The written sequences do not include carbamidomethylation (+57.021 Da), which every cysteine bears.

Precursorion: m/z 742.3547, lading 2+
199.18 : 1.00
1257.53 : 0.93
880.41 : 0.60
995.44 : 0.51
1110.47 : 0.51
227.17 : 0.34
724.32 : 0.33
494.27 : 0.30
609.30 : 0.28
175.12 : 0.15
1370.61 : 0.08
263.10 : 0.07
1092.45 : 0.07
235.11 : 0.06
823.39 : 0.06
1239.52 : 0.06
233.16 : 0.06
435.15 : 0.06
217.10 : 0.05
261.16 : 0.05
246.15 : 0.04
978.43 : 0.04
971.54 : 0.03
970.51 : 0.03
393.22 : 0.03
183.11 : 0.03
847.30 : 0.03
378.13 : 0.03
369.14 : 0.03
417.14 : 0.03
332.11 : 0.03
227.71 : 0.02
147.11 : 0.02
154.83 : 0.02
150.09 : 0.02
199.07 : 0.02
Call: IIFDDGVDDTFAR
Probability correct: 99%
Modifications: none; Formula: C66H98N16O23; Calculated mass: 1482.6991 Da; Intensity explained: 94%; Backbone bonds with an ion: 12 of 12; Protein: Heavy metal efflux pump, CzcA family (Fjoh_2731, A5FGC2); Position in protein: 98-110; Species: Flavobacterium johnsoniae
Peak assignments: 175.12 -> y1, 199.18 -> a2, 227.17 -> b2, 233.16 -> internal IF-CO, 235.11 -> internal FD-CO, 246.15 -> y2, 261.16 -> internal IF, 263.10 -> internal FD, 332.11 -> internal DDT, 378.13 -> internal FDD, 393.22 -> y3, 435.15 -> internal FDDG, 494.27 -> y4, 609.30 -> y5, 724.32 -> y6, 823.39 -> y7, 880.41 -> y8, 995.44 -> y9, 1092.45 -> y10-H2O, 1110.47 -> y10, 1239.52 -> y11-H2O, 1257.53 -> y11, 1370.61 -> y12

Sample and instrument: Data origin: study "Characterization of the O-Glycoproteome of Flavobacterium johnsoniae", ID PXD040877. organism=Flavobacterium johnsoniae UW101. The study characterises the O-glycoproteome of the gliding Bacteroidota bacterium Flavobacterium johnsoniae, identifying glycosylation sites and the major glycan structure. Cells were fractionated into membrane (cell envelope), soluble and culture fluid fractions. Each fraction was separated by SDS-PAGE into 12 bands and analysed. Sample details: strain: UW101; extract: SDS-PAGE gel bands, trypsin digest. Proteins were proteolysed with trypsin. Data were collected on Orbitrap Fusion Lumos.